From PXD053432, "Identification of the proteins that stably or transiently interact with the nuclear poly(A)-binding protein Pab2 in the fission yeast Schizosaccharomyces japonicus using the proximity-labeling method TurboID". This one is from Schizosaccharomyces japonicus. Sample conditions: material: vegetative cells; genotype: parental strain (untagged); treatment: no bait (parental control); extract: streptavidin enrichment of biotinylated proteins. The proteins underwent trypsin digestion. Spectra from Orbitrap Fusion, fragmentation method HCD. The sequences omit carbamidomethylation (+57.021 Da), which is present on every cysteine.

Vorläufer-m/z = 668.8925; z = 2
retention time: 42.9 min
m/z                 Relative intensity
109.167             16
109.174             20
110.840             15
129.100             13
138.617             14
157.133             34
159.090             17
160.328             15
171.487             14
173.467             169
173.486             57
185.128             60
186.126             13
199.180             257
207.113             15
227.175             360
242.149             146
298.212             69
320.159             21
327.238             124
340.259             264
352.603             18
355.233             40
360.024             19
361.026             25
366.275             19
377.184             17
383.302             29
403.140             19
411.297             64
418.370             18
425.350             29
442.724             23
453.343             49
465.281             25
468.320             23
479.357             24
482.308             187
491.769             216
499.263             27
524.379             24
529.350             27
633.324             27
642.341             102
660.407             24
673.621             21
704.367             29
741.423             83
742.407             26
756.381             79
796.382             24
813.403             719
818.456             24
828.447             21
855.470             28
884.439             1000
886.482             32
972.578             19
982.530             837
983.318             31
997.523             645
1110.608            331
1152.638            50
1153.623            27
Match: LIIIAGNCPPLR (prob. 0.99)
Precursor error: +0.6 ppm
Intensity explained: 68%
Cleavages seen: 7 of 11
From protein: 60S ribosomal protein L30 (rpl30, B6K433)
Residues: 47-58
Precursor neutral mass: 1335.770 Da
Labelled peaks: y4 482.31 | y5 642.34 | y6 756.38 | y7 813.40 | y8 884.44 | y8²⁺ 442.72 | y9 997.52 | y9²⁺ 499.26 | y10 1110.61 | b2 227.18 | b3 340.26 | b4 453.34 | b5 524.38 | b8 855.47 | y4-NH3 465.28 | y7-NH3 796.38 | a2 199.18 | a4 425.35 | internal IA-CO 157.13 | internal IA 185.13 | internal IAG 242.15 | internal IIA 298.21 | internal IIAG 355.23 | internal AGNC 403.14 | internal IIIA 411.30